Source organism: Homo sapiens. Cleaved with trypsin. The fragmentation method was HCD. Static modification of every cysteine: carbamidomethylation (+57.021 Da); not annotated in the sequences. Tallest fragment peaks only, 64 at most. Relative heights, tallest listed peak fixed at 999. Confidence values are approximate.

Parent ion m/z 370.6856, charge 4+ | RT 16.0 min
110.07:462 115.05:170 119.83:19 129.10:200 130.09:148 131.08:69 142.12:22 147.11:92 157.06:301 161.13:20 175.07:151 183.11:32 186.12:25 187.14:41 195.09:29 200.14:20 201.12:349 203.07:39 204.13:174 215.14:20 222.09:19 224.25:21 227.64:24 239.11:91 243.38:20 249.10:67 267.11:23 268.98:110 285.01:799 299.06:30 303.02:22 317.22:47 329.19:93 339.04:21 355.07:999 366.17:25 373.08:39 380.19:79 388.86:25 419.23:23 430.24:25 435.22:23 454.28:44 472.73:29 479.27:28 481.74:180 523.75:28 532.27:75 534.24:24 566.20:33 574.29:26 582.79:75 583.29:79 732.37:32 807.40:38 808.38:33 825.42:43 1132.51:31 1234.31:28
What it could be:
* SDLTTHQQDHLGK [0.99]
Modified residues: none; Formula: C61H98N20O23; Calculated mass: 1478.7114 Da; Error: +1.3 ppm; Cleavages seen: 9 of 12; Source protein: Zinc finger protein 691 (ZNF691, Q5VV52); Location: 184-196; Taxon: Homo sapiens; Residues the ladder does not order: S1-D2, Q7-D9
Explained peaks: H immonium 110.07; y1-H2O+ 129.10; y8++ 481.74; y2+ 204.13; a2+ 175.07; y1-NH3+ 130.09; y1+ 147.11; y10++ M+1 583.29; y9++ 532.27; y10++ 582.79; y3+ 317.22; y4+ 454.28; y7+ 825.42; b2+ 203.07; y8-H2O++ 472.73; y9-NH3++ 523.75; y10+++ 388.86; internal DHL 366.17; y2-H2O+ 186.12; y4++ 227.64